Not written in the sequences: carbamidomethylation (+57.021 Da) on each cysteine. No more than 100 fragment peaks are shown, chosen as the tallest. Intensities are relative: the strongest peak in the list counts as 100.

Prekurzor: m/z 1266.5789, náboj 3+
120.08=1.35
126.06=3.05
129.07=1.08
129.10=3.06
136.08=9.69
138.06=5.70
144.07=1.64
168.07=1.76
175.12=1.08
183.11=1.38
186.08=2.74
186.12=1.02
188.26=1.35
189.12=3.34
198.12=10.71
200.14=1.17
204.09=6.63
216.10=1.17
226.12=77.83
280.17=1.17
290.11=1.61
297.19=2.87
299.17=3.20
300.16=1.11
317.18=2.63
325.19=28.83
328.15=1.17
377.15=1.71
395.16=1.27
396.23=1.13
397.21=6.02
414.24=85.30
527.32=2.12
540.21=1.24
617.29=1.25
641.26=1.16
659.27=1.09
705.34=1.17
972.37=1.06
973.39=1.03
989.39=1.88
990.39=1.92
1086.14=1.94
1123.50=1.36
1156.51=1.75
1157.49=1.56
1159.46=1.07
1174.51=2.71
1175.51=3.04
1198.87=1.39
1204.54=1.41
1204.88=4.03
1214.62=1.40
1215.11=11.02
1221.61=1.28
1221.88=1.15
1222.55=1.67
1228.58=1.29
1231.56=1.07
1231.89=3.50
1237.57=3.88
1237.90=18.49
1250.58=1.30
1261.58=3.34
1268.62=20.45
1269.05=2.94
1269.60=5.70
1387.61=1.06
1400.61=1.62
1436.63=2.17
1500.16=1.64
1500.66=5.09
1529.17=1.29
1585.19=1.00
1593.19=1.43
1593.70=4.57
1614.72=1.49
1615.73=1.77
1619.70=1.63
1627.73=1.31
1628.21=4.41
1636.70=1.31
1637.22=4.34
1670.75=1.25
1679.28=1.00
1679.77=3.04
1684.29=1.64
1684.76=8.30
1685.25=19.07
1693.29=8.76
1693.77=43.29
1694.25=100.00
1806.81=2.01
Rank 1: GSYSYTNTDGKPETITYFADETGYHAQGESIPQVA
Chance of being right: 90%
Mods: none; Elemental formula: C167H241N41O61; Theoretical neutral mass: 3796.7017 Da; Bond coverage: 10 of 34; Specificity: one end was not made by the enzyme; Order taken from the database: G1-S4, Y5-T6, N7-D9, G10-K11, P12-E13, T14-I15, T16-S30, V34-A35
Matched peaks: {"189.12": "y2", "317.18": "y3", "414.24": "y4", "527.32": "y5", "395.16": "b4", "659.27": "b6", "989.39": "b9", "1174.51": "b11", "1400.61": "b13", "1614.72": "b15", "299.17": "y3-18", "300.16": "y3-17", "396.23": "y4-18", "397.21": "y4-17", "1684.76": "y16-17", "1693.29": "y31-18(2+)", "1693.77": "y31-17(2+)", "290.11": "b3-18", "377.15": "b4-18", "540.21": "b5-18", "641.26": "b6-18", "325.19": "PQV internal", "328.15": "PET internal", "120.08": "imm(F)", "136.08": "imm(Y)", "990.39": "b9 iso1", "1175.51": "b11 iso1", "1615.73": "b15 iso1", "1694.25": "y31-17(2+) iso1"}

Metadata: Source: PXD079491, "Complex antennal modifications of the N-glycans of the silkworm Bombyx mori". organism=Bombyx mori. Experimental condition: extract: HILIC glycopeptide enrichment, trypsin in-solution digest. Protease for the digest: trypsin. Note that the data were acquired on Q Exactive HF with HCD fragmentation.